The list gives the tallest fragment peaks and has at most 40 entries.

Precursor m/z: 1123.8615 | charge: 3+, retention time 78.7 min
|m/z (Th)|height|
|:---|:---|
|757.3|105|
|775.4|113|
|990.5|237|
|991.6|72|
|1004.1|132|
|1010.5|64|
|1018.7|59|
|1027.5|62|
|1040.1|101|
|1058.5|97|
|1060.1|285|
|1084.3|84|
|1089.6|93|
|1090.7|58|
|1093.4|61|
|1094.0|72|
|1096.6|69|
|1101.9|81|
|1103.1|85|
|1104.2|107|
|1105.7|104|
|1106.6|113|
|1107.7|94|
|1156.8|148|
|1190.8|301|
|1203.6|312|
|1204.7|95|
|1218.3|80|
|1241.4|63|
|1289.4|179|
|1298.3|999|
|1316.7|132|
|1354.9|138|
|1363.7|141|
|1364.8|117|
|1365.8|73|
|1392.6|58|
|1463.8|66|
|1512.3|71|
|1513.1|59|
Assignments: 757.3 b8-H2O, 775.4 b8, 990.5 y8, 991.6 y8 iso1, 1004.1 y17++, 1018.7 b20-H2O++, 1027.5 b20++, 1058.5 b11, 1084.3 b21++, 1089.6 y9, 1090.7 y9 iso1, 1104.2 y19-H2O++, 1156.8 y20++, 1190.8 b23++, 1203.6 y10, 1204.7 y10 iso1, 1298.3 y23++, 1316.7 y11, 1354.9 y24++, 1363.7 b14, 1364.8 b14 iso1, 1463.8 y12, 1512.3 y27++
What it could be:
  SSATAEDLPDASFAGQQETFLNVTEEDLLDR | 0.90
Mods: none; Matched intensity: 69%; Taxon: Haloferax volcanii

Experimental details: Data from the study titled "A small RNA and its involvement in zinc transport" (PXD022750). The sample under study is from Haloferax volcanii. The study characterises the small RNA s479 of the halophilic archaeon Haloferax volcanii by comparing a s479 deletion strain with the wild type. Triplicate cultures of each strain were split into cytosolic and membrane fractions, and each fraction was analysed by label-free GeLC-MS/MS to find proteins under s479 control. The sample: strain: H66; genotype: wild type; material: cells; extract: cytosolic fraction; medium: Hv-Ca medium with uracil; time: exponential phase (OD650 0.6-0.74). Enzymatic digestion was performed using trypsin. Fragmentation: CID; instrument: LTQ Orbitrap Velos. Fragment m/z values are accurate only to about 0.5.